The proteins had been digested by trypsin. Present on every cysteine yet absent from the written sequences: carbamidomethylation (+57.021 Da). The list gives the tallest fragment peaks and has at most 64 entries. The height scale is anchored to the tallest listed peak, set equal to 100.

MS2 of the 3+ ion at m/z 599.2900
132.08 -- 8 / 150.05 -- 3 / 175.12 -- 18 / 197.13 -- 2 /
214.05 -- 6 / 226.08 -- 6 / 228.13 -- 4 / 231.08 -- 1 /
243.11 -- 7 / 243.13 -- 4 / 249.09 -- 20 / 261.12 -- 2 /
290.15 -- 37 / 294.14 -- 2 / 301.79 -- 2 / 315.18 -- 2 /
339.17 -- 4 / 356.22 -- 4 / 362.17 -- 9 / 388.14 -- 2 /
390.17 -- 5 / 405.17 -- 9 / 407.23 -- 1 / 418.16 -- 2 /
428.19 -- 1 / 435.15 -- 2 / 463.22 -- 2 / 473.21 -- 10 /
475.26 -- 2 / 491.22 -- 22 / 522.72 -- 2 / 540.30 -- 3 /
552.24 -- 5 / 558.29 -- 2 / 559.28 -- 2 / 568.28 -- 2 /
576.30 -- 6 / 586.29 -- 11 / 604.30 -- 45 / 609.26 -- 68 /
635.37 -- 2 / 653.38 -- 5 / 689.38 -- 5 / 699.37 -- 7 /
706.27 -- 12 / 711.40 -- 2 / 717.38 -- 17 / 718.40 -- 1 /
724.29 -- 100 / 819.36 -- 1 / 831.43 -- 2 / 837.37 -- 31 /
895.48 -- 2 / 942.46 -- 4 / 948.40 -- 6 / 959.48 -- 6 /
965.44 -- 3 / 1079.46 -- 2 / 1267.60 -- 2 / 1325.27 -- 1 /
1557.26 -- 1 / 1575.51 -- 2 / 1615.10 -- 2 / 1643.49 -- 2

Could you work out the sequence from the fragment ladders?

The precursor, m/z 599.2900 with charge state 3+, has neutral mass 1794.848 Da.

The y ions, taken from the C-terminus, build up from water plus a proton (19.018):
y1 175.12: +156.10 = R
y2 290.15: +115.03 = D
y3 405.17: +115.02 = D
y4 552.24: +147.07 = F
y5 609.26: +57.02 = G
y6 724.29: +115.03 = D
y7 837.37: +113.08 = L/I
y8 965.44: +128.07 = Q
Last y -> MH+ (whole peptide): 830.42 = a gap (residues unknown)

b series, reading in from the N-terminus, initial value a proton (1.007):
b2 249.09: +248.08 = possibly M(+15.99) + T
b3 362.17: +113.08 = L/I
b4 491.22: +129.05 = E
b5 604.30: +113.08 = L/I
b6 717.38: +113.08 = L/I
b7 831.43: +114.05 = N
b8 959.48: +128.05 = Q

Partial sequence: (248.08 Da)LELLNQLDGFDDR. Any L could be I.

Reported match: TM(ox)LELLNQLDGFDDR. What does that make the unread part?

248.08 Da is TM(ox), whose residues add up to 248.083.
The whole peptide comes to 1794.846 Da, against 1794.848 measured.

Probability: 99%
Peak identities:
y1 175.12
LN internal 228.13
b2-H2O 231.08
NQ internal 243.11
LE internal 243.13
b2 249.09
M(ox)L internal 261.12
y2 290.15
LEL internal 356.22
b3 362.17
y3-NH3 388.14
M(ox)LE internal 390.17
y3 405.17
DGFD internal 435.15
a4 463.22
b4-H2O 473.21
b4 491.22
b5-CH4SO 540.30
y4 552.24
a5 576.30
b5-H2O 586.29
b5 604.30
y5 609.26
b6-CH4SO 653.38
a6 689.38
b6-H2O 699.37
y6-H2O 706.27
b6 717.38
y6 724.29
y7-H2O 819.36
b7 831.43
y7 837.37
b8-CH4SO 895.48
b8-NH3 942.46
y8-NH3 948.40
b8 959.48
y8 965.44